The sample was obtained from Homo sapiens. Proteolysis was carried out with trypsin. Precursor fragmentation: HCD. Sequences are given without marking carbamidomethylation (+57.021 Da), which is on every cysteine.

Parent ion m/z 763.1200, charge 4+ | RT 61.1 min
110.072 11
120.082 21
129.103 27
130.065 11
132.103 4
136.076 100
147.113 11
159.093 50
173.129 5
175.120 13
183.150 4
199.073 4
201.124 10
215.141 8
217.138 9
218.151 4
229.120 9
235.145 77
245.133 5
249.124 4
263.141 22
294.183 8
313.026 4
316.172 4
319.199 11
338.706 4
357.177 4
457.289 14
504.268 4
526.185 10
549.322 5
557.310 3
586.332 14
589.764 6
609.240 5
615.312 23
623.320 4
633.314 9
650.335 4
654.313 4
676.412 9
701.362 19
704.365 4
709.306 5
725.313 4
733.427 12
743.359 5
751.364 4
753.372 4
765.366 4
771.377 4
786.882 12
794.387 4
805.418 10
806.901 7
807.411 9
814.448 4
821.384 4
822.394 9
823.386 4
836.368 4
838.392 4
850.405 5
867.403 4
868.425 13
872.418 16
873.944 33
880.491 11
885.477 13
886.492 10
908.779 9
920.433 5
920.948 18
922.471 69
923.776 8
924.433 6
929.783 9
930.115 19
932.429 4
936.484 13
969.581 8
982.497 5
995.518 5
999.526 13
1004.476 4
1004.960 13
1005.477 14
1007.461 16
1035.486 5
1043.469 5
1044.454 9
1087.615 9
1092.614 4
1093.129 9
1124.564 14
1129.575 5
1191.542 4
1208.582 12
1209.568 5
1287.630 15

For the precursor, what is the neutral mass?
3048.451 Da, obtained as 4 × (m/z − 1.00728).

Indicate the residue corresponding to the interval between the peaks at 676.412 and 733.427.
The interval measures 57.015 and matches glycine (G), residue mass 57.021.

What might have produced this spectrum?
YVEFM(+15.99)KDNYPPSFKYEDFGPLFTAK
Match confidence: very high

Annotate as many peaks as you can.
120.082 imm F
129.103 y1-H2O+
136.076 imm Y
147.113 y1+
201.124 y2-NH3+
218.151 y2+
229.120 int VE
235.145 a2+
245.133 b2-H2O+
249.124 int FT
263.141 b2+
319.199 y3+
338.706 y6++
557.310 int PPSFK
615.312 y16+++
623.320 int PSFKY
676.412 y6+
733.427 y7+
873.944 y15++
880.491 y8+
922.471 y16++
929.783 y23+++
930.115 y23+++ iso1
995.518 y9+
1124.564 y10+
1287.630 y11+

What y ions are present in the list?
y1, y2, y3, y6, y7, y8, y9, y10, y11, y15, y16 and y23.